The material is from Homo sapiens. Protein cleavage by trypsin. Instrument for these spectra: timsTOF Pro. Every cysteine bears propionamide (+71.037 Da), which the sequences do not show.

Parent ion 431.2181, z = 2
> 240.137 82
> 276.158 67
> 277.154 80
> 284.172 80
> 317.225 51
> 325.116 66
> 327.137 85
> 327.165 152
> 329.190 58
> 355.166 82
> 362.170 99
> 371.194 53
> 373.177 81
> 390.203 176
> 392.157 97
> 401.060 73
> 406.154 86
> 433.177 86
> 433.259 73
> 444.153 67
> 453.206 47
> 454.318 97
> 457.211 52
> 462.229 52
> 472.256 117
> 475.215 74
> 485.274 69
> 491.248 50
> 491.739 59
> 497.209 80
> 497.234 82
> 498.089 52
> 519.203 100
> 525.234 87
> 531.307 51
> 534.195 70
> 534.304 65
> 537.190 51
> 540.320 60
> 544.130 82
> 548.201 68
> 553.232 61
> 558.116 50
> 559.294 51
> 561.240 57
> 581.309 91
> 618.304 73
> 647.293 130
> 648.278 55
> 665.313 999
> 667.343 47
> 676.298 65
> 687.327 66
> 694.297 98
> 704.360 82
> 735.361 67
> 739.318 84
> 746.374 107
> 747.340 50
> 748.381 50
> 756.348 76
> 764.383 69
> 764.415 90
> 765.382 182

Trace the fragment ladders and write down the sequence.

Precursor m/z 431.2181 at 2+ works out to 860.422 Da neutral mass.

With water plus a proton (19.018) as the starting point, the y ladder from the C-terminus reads:
y2 276.158: +257.140 = a gap that fits E + K, or R + T (order open)
y3 390.203: +114.045 = N
y4 491.248: +101.045 = T
y ion 665.313: +174.065 = a mass that would fit C(+71.04), or S + S
y ion 764.383: +99.070 = V
What remains between the final y ion and the whole peptide (MH+)? 97.05 = P

Partial sequence: PV<174.065>TN<257.140>.

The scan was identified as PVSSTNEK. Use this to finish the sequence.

Gap 174.065 -> SS (174.064)
Gap 257.140 -> EK (257.138)
Its calculated mass is 860.424 Da, and the precursor gives 860.422.

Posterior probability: 0.98
Explained peaks:
276.158	y(2)
390.203	y(3)
491.248	y(4)
665.313	y(6)
764.383	y(7)
371.194	b(4)
373.177	y(3)-NH3
746.374	y(7)-H2O